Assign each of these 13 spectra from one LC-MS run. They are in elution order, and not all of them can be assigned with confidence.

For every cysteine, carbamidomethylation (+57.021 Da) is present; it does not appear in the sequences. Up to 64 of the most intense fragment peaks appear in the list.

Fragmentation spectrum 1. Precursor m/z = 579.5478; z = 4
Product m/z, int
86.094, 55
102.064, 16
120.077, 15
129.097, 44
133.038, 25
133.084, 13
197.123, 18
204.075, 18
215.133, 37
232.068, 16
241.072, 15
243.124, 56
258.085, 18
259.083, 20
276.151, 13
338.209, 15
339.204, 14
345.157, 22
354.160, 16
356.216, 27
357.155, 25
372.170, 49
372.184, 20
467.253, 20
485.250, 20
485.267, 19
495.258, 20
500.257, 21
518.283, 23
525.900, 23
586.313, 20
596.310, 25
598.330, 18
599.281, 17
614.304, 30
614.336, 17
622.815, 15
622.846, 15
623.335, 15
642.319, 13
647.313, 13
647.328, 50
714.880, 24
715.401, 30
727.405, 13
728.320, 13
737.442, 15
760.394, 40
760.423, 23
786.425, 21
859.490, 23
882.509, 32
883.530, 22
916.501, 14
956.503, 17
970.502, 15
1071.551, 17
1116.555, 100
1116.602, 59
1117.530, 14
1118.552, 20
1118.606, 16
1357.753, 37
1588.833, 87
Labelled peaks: 1116.555 is y9, 1588.833 is y13, 86.094 is L/I immonium, 647.328 is y5, 1357.753 is y11, 614.304 is b5, 356.216 is b3, 714.880 is y12^2+, 760.423 is y6, 859.490 is y7, 518.283 is y4, 586.313 is a5, 467.253 is b4-H2O, 485.267 is b4, 1071.551 is b9, 338.209 is b3-H2O, 622.846 is y10^2+, 276.151 is y2, 727.405 is b6
Plausible peptides: {"EILEELCALKPCVLEEIEK": 0.50, "EILEELCALKPCVLEELEK": 0.50}

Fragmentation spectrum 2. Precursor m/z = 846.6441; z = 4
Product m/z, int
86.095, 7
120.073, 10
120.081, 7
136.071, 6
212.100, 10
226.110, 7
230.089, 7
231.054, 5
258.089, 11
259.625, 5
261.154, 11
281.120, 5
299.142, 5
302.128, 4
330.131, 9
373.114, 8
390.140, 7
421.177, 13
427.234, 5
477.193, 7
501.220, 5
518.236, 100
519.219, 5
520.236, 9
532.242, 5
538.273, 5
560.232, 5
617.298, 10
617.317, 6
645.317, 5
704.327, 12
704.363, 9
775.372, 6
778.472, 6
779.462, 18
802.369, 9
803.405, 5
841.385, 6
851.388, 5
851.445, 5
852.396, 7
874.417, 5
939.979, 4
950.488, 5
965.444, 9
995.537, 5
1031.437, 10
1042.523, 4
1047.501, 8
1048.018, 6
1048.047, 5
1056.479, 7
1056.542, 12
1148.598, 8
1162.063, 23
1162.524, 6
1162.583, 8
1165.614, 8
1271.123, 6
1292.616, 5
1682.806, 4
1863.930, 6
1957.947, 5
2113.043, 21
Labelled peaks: 518.236 is y4, 421.177 is internal VSM(ox)S, 704.327 is y6, 1047.501 is y9, 86.095 is L/I immonium, 841.385 is b14^2+, 501.220 is y4-NH3, 259.625 is y4^2+, 803.405 is y7
Plausible peptides: {"RTEIQESYESIDTEDLIANEPM(ox)VVSM(ox)SHK": 0.60, "another sequence or form": 0.40}

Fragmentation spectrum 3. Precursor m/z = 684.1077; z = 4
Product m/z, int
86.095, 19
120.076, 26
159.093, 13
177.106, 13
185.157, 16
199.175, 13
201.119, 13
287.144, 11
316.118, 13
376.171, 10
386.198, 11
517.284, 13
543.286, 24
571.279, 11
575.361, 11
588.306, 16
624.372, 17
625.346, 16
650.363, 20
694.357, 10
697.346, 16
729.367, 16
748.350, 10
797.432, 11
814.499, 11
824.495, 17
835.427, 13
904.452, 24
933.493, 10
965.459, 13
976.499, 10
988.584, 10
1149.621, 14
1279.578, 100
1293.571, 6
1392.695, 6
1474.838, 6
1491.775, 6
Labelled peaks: 1279.578 is y11, 650.363 is y5, 86.095 is L/I immonium, 835.427 is y7, 1392.695 is y12
Plausible peptides: {"IILNVNFIGEEVLGEEEANARFEK": 0.60, "another sequence or form": 0.40}

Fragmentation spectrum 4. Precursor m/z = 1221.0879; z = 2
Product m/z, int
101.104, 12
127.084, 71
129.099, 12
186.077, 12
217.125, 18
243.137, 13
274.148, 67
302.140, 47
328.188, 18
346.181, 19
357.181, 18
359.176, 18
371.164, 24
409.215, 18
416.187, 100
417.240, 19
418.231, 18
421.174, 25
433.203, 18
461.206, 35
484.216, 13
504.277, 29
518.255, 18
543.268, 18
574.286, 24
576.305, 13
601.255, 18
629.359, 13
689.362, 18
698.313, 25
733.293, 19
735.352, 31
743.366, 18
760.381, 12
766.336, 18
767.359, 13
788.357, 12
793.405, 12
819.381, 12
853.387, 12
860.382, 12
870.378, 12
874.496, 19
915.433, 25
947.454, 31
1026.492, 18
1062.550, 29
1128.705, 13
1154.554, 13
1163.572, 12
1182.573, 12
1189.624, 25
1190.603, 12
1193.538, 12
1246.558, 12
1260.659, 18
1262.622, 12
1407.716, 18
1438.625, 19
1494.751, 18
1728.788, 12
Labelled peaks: 504.277 is y5, 417.240 is y4, 743.366 is y8-NH3, 1407.716 is y14, 689.362 is y7, 1260.659 is y13, 760.381 is y8
Plausible peptides: {"NFNPFKDNGFAQGMLANASAQAK": 0.90}
Calculated mass: 2440.1594 Da
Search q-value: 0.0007

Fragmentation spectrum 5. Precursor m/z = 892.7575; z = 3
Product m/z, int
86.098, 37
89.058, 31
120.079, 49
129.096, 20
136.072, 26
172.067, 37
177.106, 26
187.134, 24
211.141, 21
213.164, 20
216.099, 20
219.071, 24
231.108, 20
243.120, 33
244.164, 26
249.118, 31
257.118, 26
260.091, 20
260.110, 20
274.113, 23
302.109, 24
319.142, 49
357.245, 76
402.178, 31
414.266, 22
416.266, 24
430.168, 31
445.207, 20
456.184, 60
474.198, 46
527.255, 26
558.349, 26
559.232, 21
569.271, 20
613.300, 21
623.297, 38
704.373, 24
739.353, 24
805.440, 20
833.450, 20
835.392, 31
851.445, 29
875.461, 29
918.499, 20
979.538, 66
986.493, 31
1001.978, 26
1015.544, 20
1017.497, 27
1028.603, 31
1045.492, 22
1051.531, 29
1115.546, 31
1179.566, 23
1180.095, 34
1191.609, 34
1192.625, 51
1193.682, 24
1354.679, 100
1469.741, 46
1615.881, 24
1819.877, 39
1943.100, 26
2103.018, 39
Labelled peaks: 1354.679 is y11, 357.245 is y3, 979.538 is y8, 319.142 is b3, 120.079 is F immonium, 86.098 is L/I immonium, 1191.609 is y10, 430.168 is b5-NH3, 1115.546 is y19^2+, 1001.978 is y17^2+, 302.109 is b3-NH3, 1179.566 is y21^2+
Plausible peptides: {"NGFGAQVALSMMDYPDFGFRDPLK": 0.90}
Calculated mass: 2675.2512 Da
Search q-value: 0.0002

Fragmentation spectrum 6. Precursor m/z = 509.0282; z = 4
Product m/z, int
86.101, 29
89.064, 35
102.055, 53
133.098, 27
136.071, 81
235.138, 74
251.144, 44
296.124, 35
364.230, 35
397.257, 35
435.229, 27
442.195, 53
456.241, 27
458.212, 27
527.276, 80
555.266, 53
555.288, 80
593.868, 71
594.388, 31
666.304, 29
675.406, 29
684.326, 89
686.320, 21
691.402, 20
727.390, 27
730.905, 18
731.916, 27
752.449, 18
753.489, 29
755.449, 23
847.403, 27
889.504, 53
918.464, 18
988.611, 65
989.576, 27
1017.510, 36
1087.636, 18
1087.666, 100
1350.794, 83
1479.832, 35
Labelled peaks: 1087.666 is y9, 684.326 is b7, 555.288 is b6, 593.868 is y10^2+, 988.611 is y8, 102.055 is E immonium, 442.195 is b5, 889.504 is y15^2+, 397.257 is y3, 666.304 is b7-H2O, 675.406 is y11^2+, 847.403 is b8
Plausible peptides: {"APSEGIEYVVVHELLHLK": 0.90}
Calculated mass: 2032.0993 Da
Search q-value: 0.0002

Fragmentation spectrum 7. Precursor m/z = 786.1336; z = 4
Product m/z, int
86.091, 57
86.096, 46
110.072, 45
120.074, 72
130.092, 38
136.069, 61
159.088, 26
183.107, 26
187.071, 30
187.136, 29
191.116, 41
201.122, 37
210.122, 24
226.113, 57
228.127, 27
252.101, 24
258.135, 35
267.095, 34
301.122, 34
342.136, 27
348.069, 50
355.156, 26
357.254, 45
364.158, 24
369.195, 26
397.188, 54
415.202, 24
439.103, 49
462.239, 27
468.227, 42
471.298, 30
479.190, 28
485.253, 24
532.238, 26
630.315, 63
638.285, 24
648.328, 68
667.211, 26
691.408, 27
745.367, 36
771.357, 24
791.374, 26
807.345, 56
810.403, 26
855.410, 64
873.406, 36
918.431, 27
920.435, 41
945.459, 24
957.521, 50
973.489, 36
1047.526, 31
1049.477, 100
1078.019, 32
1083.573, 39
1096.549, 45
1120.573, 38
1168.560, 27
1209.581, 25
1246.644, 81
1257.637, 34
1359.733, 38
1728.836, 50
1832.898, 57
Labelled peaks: 1049.477 is b9, 1832.898 is y15, 807.345 is b7, 957.521 is y8, 1728.836 is y14-NH3, 86.096 is L/I immonium, 110.072 is H immonium, 357.254 is y3, 920.435 is b8, 191.116 is a2, 1120.573 is y9, 973.489 is y16^2+, 1257.637 is y10, 471.298 is y4, 1209.581 is y20-H2O^2+
Plausible peptides: {"AFDDKETIEFISQSSWHYFTTHNPLK": 0.90}
Calculated mass: 3140.4880 Da
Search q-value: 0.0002

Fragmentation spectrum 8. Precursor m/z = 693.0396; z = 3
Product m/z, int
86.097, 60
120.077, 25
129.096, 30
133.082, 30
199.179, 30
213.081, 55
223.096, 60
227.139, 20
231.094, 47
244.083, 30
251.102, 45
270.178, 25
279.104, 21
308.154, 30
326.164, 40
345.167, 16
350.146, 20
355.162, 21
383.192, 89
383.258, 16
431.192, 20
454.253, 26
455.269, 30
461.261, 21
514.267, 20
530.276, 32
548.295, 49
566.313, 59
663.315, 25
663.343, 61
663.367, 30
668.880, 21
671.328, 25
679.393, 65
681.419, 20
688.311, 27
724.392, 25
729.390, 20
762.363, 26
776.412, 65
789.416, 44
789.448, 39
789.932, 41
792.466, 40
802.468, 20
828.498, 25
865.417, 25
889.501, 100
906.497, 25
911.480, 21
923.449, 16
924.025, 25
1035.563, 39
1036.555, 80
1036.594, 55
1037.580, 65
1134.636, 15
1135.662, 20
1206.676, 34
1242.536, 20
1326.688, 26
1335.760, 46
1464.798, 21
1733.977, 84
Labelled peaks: 889.501 is y8, 383.192 is b4-H2O, 1036.555 is y9, 776.412 is y7, 663.343 is y6, 86.097 is L/I immonium, 548.295 is y5, 231.094 is b2, 789.416 is y14^2+, 1206.676 is y11, 924.025 is y17^2+, 270.178 is internal LGV, 724.392 is b7-H2O
Plausible peptides: {"ETLGVIEEGLFLLDSDAKK": 0.90}
Calculated mass: 2076.0991 Da
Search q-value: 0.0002

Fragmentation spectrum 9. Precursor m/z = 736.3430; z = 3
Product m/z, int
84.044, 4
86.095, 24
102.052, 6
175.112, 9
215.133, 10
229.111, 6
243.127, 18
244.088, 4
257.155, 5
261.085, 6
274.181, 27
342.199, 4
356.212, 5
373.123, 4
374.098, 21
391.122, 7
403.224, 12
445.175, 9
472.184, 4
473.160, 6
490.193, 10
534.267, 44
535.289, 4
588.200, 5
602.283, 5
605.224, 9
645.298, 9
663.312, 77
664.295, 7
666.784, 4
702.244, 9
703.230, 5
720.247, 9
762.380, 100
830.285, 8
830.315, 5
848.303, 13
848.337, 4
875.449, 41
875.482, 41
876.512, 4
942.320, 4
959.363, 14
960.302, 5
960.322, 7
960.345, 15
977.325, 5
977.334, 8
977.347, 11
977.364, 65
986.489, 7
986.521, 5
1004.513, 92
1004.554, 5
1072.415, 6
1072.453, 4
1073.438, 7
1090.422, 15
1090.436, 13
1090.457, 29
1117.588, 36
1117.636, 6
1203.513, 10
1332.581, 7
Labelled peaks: 762.380 is y6, 1004.513 is y8, 663.312 is y5, 534.267 is y4, 875.449 is y7, 1117.588 is y9, 274.181 is y2, 86.095 is L/I immonium, 374.098 is b3-NH3, 848.303 is b7, 1090.436 is b9, 403.224 is y3, 977.347 is b8, 1203.513 is b10, 490.193 is b4, 605.224 is b5, 702.244 is b6-H2O, 645.298 is y5-H2O, 720.247 is b6, 830.285 is b7-H2O, 986.489 is y8-H2O, 960.322 is b8-NH3, 1332.581 is b11, 391.122 is b3, 1072.415 is b9-H2O, 473.160 is b4-NH3, 703.230 is b6-NH3, 588.200 is b5-NH3, 257.155 is y2-NH3, 342.199 is internal ELV, 244.088 is b2, 84.044 is E-H2O immonium, 373.123 is b3-H2O, 472.184 is b4-H2O
Plausible peptides: {"QDM(ox)VDDQELLELVEMEVR": 0.99}
Calculated mass: 2206.0134 Da
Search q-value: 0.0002

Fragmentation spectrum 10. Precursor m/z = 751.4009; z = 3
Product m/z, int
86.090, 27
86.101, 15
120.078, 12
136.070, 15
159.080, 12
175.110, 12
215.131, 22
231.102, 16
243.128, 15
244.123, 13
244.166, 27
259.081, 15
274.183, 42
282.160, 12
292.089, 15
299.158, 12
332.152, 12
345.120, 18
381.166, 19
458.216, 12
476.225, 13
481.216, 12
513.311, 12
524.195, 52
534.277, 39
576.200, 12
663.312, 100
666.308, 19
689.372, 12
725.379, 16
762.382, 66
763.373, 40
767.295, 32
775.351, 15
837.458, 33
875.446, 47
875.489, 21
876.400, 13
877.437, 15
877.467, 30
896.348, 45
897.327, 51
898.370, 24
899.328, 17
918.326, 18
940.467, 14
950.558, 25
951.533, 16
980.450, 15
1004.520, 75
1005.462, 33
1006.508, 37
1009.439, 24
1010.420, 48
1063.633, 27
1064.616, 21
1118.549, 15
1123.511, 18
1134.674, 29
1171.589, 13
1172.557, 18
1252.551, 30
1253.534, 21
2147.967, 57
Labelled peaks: 837.458 is y7, 1005.462 is b10, 1134.674 is y10, 1063.633 is y9, 244.166 is y2, 950.558 is y8, 345.120 is b4-H2O, 1118.549 is b11, 476.225 is b5, 1171.589 is b12-H2O, 458.216 is b5-H2O
Plausible peptides: {"M(ox)GSALASLEEIALILNQTHPK": 0.90}
Calculated mass: 2251.1882 Da
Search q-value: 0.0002

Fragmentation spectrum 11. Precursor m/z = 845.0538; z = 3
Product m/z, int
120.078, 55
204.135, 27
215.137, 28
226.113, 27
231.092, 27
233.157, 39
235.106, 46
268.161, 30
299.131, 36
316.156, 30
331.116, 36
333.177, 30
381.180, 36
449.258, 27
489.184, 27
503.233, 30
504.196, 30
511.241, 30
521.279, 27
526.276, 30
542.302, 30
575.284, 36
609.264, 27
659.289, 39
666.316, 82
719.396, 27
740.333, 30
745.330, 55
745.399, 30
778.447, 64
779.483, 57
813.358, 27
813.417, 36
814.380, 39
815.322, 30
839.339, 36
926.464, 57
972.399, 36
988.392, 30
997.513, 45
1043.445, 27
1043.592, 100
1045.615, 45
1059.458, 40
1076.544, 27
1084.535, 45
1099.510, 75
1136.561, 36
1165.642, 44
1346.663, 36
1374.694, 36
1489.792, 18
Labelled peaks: 666.316 is y5, 926.464 is y7, 997.513 is y8, 1084.535 is y9, 1059.458 is b10, 988.392 is b9
Plausible peptides: {"DNTPGCTLEAKDFSALFNEFEK": 0.90}
Calculated mass: 2532.1479 Da
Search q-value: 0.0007

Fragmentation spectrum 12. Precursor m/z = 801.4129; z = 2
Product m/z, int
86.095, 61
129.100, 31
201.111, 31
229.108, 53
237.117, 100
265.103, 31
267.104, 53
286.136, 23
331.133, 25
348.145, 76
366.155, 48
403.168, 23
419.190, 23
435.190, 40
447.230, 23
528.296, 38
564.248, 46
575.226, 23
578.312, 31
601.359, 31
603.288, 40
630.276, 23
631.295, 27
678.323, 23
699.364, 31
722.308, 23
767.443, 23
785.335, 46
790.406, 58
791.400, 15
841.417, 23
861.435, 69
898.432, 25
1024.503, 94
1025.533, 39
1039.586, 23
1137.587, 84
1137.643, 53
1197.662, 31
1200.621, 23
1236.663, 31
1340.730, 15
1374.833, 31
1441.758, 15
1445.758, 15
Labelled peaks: 237.117 is a2, 1024.503 is y8, 1137.587 is y9, 348.145 is b3-H2O, 861.435 is y7, 86.095 is L/I immonium, 790.406 is y6, 564.248 is y4, 435.190 is y3, 1236.663 is y10, 578.312 is b5
Plausible peptides: {"TYTVIYALIEEMR": 0.99}
Calculated mass: 1600.8171 Da
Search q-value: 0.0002

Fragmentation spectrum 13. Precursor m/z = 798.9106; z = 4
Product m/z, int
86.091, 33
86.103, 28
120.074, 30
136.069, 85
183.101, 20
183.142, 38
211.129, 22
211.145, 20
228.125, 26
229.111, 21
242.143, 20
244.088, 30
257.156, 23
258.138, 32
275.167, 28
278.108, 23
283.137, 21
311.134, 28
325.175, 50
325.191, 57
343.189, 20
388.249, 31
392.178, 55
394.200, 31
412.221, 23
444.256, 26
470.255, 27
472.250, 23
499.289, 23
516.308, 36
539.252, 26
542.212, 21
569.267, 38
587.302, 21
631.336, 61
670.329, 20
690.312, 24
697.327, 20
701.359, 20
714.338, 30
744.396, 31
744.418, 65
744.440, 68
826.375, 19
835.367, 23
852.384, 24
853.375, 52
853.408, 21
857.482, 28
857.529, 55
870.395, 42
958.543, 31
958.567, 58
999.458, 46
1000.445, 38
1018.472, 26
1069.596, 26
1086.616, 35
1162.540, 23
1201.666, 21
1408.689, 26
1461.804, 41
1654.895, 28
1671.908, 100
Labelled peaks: 1671.908 is y14, 744.418 is y6, 631.336 is y5, 958.567 is y8, 392.178 is internal YLD, 853.375 is b7-NH3, 999.458 is b8-H2O, 870.395 is b7, 1000.445 is b8-NH3, 516.308 is y4, 1086.616 is y9, 258.138 is y2-NH3, 388.249 is y3, 275.167 is y2, 1654.895 is y14-NH3, 470.255 is internal LLDQ, 1069.596 is y9-NH3, 690.312 is b6-NH3, 852.384 is b7-H2O, 412.221 is b4-H2O, 472.250 is internal PLNF, 1162.540 is b9-H2O, 499.289 is y4-NH3
Plausible peptides: {"LNTTYNYFYLDLPLNFNQTLLDQIQK": 0.90}
Calculated mass: 3191.6179 Da
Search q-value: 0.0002

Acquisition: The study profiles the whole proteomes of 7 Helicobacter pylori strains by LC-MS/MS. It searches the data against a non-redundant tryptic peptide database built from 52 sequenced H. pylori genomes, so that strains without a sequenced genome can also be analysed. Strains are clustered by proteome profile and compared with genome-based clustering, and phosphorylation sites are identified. Bacterial cell lysates digested with trypsin, with phosphopeptide analysis; LC-MS/MS on Q Exactive and TripleTOF 5600 instruments. Sample details: organism: Helicobacter pylori. Protein digestion was performed with trypsin.